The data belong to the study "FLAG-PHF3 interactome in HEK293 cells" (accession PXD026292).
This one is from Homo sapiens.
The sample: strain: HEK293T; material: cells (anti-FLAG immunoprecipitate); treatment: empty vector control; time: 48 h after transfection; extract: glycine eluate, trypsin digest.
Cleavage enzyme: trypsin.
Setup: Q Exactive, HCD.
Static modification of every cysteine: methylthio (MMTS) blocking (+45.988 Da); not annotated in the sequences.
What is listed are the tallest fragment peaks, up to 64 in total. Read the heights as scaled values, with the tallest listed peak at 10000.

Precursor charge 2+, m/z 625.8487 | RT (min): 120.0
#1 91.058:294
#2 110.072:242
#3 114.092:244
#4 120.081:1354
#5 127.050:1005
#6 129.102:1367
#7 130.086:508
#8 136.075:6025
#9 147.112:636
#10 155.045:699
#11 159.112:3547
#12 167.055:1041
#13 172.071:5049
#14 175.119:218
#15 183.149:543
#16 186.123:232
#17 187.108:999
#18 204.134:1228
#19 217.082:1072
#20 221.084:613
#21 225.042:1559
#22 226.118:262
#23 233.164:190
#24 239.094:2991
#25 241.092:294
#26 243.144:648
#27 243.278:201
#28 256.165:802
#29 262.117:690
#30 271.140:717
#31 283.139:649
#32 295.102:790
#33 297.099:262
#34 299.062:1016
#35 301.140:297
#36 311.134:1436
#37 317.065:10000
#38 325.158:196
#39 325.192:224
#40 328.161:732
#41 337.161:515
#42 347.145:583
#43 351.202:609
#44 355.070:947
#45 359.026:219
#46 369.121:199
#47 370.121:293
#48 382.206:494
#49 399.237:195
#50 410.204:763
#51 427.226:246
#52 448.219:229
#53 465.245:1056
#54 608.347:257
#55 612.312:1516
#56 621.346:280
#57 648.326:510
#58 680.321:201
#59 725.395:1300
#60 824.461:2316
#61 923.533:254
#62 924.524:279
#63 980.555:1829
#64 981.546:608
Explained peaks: 120.081 (immonium F), 129.102 (y1-H2O), 130.086 (y1-NH3), 147.112 (y1), 155.045 (b2-NH3), 172.071 (b2), 186.123 (y2-H2O), 187.108 (y2-NH3), 204.134 (y2), 243.144 (a3), 256.165 (int(VGV)), 271.140 (b3), 311.134 (b4-NH3), 328.161 (b4), 351.202 (y3), 399.237 (a5), 410.204 (b5-NH3), 427.226 (b5), 448.219 (y4-NH3), 465.245 (y4), 612.312 (y5), 725.395 (y6), 824.461 (y7), 923.533 (y8), 980.555 (y9)
Likeliest peptide: GNVGVVLFNFGK [confident, 99%]
Mods: none
Molecular formula: C59H91N15O15
Matched intensity: 40%
Backbone bonds with an ion: 10 of 11
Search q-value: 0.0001
Neutral mass: 1249.683 Da
Residues whose order the peaks leave open: G1-N2